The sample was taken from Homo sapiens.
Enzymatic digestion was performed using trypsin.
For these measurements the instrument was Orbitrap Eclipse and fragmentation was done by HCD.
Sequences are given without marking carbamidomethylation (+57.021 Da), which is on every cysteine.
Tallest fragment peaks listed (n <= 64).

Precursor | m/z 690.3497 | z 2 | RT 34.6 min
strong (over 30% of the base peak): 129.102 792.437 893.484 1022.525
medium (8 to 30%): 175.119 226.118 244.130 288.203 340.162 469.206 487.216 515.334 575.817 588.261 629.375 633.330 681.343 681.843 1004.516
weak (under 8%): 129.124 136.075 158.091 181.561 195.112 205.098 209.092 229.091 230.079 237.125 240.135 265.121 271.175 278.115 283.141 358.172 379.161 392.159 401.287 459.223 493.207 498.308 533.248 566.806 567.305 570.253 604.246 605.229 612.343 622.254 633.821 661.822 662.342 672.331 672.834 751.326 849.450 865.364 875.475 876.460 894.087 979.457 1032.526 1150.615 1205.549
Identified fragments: 136.075 is immonium Y | 158.091 is y1-NH3 | 175.119 is y1 | 229.091 is internal NN | 230.079 is b3 | 237.125 is internal TY-CO | 244.130 is internal DK | 265.121 is internal TY | 271.175 is y2-NH3 | 278.115 is internal YN | 288.203 is y2 | 340.162 is b4-H2O | 358.172 is b4 | 379.161 is internal TYN | 392.159 is internal YNN | 401.287 is y3 | 459.223 is a5 | 469.206 is b5-H2O | 487.216 is b5 | 493.207 is internal TYNN | 498.308 is y4-NH3 | 515.334 is y4 | 566.806 is y9-H2O^2+ | 567.305 is y9-NH3^2+ | 570.253 is b6-H2O | 575.817 is y9^2+ | 588.261 is b6 | 612.343 is y5-NH3 | 629.375 is y5 | 633.330 is y10^2+ | 681.343 is prec-H2O^2+ | 681.843 is prec-NH3^2+ | 751.326 is b7 | 792.437 is y6 | 865.364 is b8 | 875.475 is y7-H2O | 876.460 is y7-NH3 | 893.484 is y7 | 1004.516 is y8-H2O | 1022.525 is y8 | 1150.615 is y9
Likeliest peptide: GGDKETYNNIIR - confident
Modified residues: none
Share of listed intensity explained: 76%
Bonds covered: 10 of 11
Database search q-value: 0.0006
Taxon: Homo sapiens
Precursor neutral mass: 1378.685 Da
Specificity: one end was not made by the enzyme
Residues the ladder does not order: none